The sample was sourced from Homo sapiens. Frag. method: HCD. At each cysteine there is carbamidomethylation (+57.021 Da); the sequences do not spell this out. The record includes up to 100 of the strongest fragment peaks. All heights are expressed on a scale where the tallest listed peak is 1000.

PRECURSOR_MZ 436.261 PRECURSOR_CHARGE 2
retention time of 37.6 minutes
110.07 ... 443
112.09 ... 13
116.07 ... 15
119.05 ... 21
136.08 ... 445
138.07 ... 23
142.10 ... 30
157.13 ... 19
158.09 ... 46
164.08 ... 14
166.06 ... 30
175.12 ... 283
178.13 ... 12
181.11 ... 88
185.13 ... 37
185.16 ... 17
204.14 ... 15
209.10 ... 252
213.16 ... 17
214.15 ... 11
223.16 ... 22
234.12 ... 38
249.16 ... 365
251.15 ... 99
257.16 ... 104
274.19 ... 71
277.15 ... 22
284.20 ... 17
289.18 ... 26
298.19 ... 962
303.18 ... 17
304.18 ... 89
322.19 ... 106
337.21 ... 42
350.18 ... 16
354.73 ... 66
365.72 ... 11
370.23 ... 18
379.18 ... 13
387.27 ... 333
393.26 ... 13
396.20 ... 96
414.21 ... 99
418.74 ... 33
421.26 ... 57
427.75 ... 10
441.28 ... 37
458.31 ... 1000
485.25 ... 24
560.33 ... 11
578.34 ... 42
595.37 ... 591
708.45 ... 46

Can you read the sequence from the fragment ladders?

For the precursor at m/z 436.261 in charge state 2+, the neutral mass is 870.507 Da.

y fragments, read from the C-terminus, starting with one water and one proton (19.018):
y1 175.12: +156.10 = R
y2 274.19: +99.07 = V
y3 387.27: +113.08 = L/I
y4 458.31: +71.04 = A
y5 595.37: +137.06 = H
y6 708.45: +113.08 = L/I
Last y ion to MH+: 163.06 = Y

b ions read from the N-terminal end; the starting point is a proton (1.007):
b2 277.15: +276.14 = a gap (could be L/I + Y, in either order)
b3 414.21: +137.06 = H
b4 485.25: +71.04 = A
How far from the last b ion to MH+ minus water? 368.25 = an unread stretch

matched_peptide = YLHAIVR; calculated_mass = 870.508 Da. Caveat: nothing in these steps tells L from I.

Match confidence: secure
Assignments: 458.31 y4, 298.19 y5++, 595.37 y5, 136.08 imm. Y, 110.07 imm. H, 249.16 a2, 387.27 y3, 175.12 y1, 209.10 internal HA, 322.19 internal LHA, 257.16 y2-NH3, 414.21 b3, 251.15 internal LH, 396.20 b3-H2O, 181.11 internal HA-CO, 274.19 y2, 354.73 y6++, 421.26 internal HAIV, 158.09 y1-NH3, 708.45 y6, 578.34 y5-NH3, 234.12 b4-H2O++, 185.13 internal AI, 441.28 y4-NH3, 485.25 b4, 277.15 b2, 223.16 internal LH-CO, 157.13 internal AI-CO, 213.16 internal IV, 185.16 internal IV-CO, 284.20 internal AIV, 112.09 imm. R-NH3, 427.75 prec-NH3++